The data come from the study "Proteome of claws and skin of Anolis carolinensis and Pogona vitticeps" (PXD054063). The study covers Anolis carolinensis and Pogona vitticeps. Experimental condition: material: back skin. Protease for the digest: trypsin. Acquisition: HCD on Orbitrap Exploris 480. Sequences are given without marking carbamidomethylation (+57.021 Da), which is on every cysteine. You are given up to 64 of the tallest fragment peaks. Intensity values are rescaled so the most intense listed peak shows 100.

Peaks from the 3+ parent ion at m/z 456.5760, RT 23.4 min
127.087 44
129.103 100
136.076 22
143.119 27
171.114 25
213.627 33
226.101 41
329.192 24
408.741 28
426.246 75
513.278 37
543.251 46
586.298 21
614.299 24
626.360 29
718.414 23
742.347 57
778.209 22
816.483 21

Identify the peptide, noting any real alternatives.
ARADEAQLSPGPR (confident, 99%)

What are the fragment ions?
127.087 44 ?
129.103 100 ?
136.076 22 ?
143.119 27 ?
171.114 25 ?
213.627 33 y4++
226.101 41 ?
329.192 24 y3
408.741 28 ?
426.246 75 y4
513.278 37 y5
543.251 46 b5
586.298 21 ?
614.299 24 ?
626.360 29 y6
718.414 23 ?
742.347 57 b7
778.209 22 ?
816.483 21 ?